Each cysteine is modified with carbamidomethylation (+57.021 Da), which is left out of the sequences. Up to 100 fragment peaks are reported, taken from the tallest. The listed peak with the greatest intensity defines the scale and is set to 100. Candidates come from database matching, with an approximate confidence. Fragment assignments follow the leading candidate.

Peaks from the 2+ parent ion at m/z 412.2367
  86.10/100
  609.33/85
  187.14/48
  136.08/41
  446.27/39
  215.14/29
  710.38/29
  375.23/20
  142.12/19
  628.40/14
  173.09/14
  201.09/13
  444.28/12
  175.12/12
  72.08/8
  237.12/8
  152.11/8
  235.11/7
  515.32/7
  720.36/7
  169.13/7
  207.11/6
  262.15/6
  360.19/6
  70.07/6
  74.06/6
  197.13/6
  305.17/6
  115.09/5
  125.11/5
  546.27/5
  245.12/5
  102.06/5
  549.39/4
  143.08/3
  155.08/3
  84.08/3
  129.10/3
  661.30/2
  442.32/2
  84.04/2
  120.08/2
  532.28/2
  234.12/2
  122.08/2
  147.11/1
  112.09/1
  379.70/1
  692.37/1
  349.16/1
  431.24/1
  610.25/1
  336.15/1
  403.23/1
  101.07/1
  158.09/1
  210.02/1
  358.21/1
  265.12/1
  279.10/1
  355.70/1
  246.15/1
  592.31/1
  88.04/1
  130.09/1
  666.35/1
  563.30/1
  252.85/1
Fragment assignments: 74.06 -> imm T; 86.10 -> imm L/I; 112.09 -> imm R-NH3; 136.08 -> imm Y; 158.09 -> y1-NH3+; 175.12 -> y1+; 187.14 -> a2+; 197.13 -> b2-H2O+; 207.11 -> internal-YA-CO; 215.14 -> b2+; 235.11 -> internal-YA; 237.12 -> internal-TY-CO; 245.12 -> y2-NH3+; 262.15 -> y2+; 265.12 -> internal-TY; 305.17 -> y5++; 336.15 -> internal-TYA; 355.70 -> y6++; 358.21 -> y3-NH3+; 360.19 -> b3-H2O+; 375.23 -> y3+; 403.23 -> precursor-H2O++; 446.27 -> y4+; 592.31 -> y5-NH3+; 609.33 -> y5+; 692.37 -> y6-H2O+; 710.38 -> y6+
Candidates, best first:
  LTYAISR [99%]
Modified residues: none | Elemental formula: C37H62N10O11 | Theoretical neutral mass: 822.4600 Da | Precursor mass error: -1.3 ppm | Protein: Ferredoxin--NADP reductase (petH, Q55318) | Precursor neutral mass: 822.459 Da | Order taken from the database: none

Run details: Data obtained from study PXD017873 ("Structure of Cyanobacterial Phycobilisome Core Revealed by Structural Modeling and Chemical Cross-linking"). This sample is of Synechocystis sp. PCC 6803 substr. GT-S origin. Sample conditions: treatment: BS3 chemical cross-linking. Proteolysis: trypsin. The peptides were measured on Q Exactive HF.